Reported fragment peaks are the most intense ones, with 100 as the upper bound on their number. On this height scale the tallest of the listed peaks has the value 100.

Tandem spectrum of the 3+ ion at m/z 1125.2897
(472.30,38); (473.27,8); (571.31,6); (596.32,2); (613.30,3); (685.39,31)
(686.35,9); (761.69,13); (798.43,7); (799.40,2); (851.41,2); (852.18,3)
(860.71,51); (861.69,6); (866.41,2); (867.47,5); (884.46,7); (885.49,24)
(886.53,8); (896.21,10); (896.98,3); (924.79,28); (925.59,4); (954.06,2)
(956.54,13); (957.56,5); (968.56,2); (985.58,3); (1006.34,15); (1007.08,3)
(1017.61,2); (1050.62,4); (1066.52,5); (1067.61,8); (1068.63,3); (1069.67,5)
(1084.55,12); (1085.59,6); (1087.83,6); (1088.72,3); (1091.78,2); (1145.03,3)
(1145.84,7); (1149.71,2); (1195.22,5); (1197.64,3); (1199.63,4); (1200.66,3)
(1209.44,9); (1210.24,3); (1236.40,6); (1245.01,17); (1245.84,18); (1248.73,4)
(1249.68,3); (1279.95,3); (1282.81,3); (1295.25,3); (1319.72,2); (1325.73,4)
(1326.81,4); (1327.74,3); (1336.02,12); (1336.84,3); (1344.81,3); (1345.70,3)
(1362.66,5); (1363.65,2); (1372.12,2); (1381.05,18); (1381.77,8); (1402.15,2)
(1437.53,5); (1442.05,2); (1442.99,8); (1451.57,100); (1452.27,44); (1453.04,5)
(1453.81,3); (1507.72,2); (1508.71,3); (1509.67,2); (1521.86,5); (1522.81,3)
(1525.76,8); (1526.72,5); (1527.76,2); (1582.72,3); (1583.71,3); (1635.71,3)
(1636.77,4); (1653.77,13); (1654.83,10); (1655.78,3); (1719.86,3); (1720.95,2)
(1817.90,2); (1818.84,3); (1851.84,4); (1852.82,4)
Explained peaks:
472.30  y4
473.27  y4 13C
685.39  b6
686.35  b6 13C
798.43  b7
799.40  b7 13C
860.71  y15^2
884.46  b15^2
1006.34  y26^3
1066.52  b18^2
1245.84  b21^2
1442.99  b25-H2O^2
1451.57  b25^2
1452.27  y25^2
1653.77  b14
1654.83  b14 13C
Putative IDs:
#1 EEVITLIRSNQQLENDLNLMDIKIGLLVK with a sodium ion in place of a proton (+21.982 Da); the site is not settled (prob. 0.40)

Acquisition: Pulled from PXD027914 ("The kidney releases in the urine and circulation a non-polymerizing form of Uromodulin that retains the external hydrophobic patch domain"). Origin (species): Homo sapiens. Sample conditions: method: Orbitrap Fusion Lumos, trypsin digest, CID. Proteins were cut into peptides with trypsin. Tandem mass spectra were obtained by CID. The fragment scans are low resolution (about ±0.5 m/z).